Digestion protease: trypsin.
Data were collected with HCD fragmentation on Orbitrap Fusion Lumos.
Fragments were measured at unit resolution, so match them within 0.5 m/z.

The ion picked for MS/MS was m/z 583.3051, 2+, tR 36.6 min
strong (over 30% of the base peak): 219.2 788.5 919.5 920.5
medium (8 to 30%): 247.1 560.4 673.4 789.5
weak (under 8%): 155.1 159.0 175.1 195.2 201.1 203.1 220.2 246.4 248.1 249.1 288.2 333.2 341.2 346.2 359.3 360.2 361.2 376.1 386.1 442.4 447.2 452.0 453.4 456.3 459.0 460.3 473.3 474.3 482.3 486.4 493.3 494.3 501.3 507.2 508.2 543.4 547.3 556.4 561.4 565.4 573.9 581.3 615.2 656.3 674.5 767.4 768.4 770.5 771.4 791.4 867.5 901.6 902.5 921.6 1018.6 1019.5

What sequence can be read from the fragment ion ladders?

The precursor ion (m/z 583.3051, charge 2+) has a neutral mass of 1164.596 Da.

The y-ion series, read from the C-terminus, with a start of 19.018 (water plus a proton):
y1 175.1: +156.1 = R
y2 288.2: +113.1 = L/I
y4 473.3: +185.1 = tentatively A + N, or G + K/Q, order unknown
y5 560.4: +87.1 = S
y6 673.4: +113.0 = L/I
y7 788.5: +115.1 = D
y8 919.5: +131.0 = M
y9 1018.6: +99.1 = V
Whole peptide (MH+) minus the last y ion: 147.0 = F

Take a proton (1.007) as the start and read the b series from the N-terminus:
b2 247.1: +246.1 = tentatively D + M, or F + V, or M(+15.99) + V, order unknown
b4 493.3: +246.2 = tentatively D + M, or F + V, or M(+15.99) + V, order unknown

So far the sequence reads FVMDLS[185.1]LR, with masses in place of the unread parts. Mass does not tell L from I, so L stands for either.

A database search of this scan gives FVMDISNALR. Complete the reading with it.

185.1 = NA (calculated 185.080)
Its calculated mass is 1164.596 Da, and the precursor gives 1164.596.

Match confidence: 0.99
Fragment assignments: y1 = 175.1; a2 = 219.2; b2 = 247.1; y2 = 288.2; b3-H2O = 360.2; y8 2+ = 460.3; y4 = 473.3; y4 13C = 474.3; b4 = 493.3; b4 13C = 494.3; y5 = 560.4; y5 13C = 561.4; y6 = 673.4; y6 13C = 674.5; y7 = 788.5; y7 13C = 789.5; y8-H2O = 901.6; y8-NH3 = 902.5; y8 = 919.5; y8 13C = 920.5; y9 = 1018.6; y9 13C = 1019.5